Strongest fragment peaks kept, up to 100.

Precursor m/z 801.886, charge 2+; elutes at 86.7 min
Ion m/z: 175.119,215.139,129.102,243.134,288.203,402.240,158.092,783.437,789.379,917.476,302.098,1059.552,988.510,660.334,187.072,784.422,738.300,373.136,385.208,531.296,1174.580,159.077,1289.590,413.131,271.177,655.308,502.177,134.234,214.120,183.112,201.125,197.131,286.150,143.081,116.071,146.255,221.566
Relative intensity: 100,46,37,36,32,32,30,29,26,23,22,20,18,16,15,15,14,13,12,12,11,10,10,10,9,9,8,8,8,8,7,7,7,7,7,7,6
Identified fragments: 143.081: int. AA | 158.092: y1-NH3 | 159.077: int. AD-CO | 175.119: y1 | 187.072: int. AD | 215.139: a2 | 243.134: b2 | 271.177: int. AAK | 286.150: y2-NH3 | 302.098: int. ADD | 373.136: int. ADDA | 402.240: y3 | 531.296: y4 | 660.334: y5 | 789.379: y6 | 917.476: y7 | 988.510: y8 | 1059.552: y9 | 1174.580: y10 | 1289.590: y11
First choice: LEADDAAKEEEVQR
Chance of being right: 99%
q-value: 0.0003 | Protein match: CCDC113/CCDC96 coiled-coil domain-containing protein (CHLRE_03g160050v5, A0A2K3DWC0) | Protein positions: 279-292 | Precursor neutral mass: 1601.757 Da | Residues whose order the peaks leave open: L1-E2, V12-Q13

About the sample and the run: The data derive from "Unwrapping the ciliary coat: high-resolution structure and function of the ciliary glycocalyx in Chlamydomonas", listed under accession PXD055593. Biological source: Chlamydomonas reinhardtii. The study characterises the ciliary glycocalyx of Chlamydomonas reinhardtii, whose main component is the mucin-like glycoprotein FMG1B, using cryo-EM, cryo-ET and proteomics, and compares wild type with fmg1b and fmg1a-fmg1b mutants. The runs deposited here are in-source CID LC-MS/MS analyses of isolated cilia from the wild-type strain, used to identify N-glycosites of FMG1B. Sample details: strain: M32; genotype: wild type; material: isolated cilia. The digestion used trypsin. Mass spectrometer: Q Exactive HF. Fragmentation method: HCD.